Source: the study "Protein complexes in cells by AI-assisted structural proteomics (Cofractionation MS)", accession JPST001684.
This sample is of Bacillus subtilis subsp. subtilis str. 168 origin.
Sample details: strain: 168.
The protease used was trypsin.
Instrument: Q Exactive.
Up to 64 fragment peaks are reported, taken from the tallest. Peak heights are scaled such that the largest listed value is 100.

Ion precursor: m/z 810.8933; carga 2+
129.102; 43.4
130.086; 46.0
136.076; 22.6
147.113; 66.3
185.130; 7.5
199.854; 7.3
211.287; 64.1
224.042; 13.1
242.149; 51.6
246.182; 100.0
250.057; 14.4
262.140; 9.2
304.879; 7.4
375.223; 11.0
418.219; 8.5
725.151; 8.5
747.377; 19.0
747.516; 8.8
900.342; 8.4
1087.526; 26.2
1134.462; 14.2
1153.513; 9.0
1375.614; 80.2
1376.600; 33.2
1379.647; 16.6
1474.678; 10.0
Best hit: GAIYEGRPNGMNDVK (good)
Modified residues: none
Theoretical neutral mass: 1619.7726 Da
Precursor mass error: -0.3 ppm
Intensity explained: 69%
Cleavages seen: 5 of 14
Source protein: Bifunctional malic/malolactic enzyme (ytsJ, O34962)
Protein positions: 218-232
Peaks accounted for: 246.182 is y2 | 1375.614 is b13 | 147.113 is y1 | 242.149 is b3 | 130.086 is y1-NH3 | 129.102 is y1-H2O | 1087.526 is y10 | 136.076 is Y immonium | 747.377 is b7 | 1379.647 is y12 | 1474.678 is b14 | 185.130 is internal AI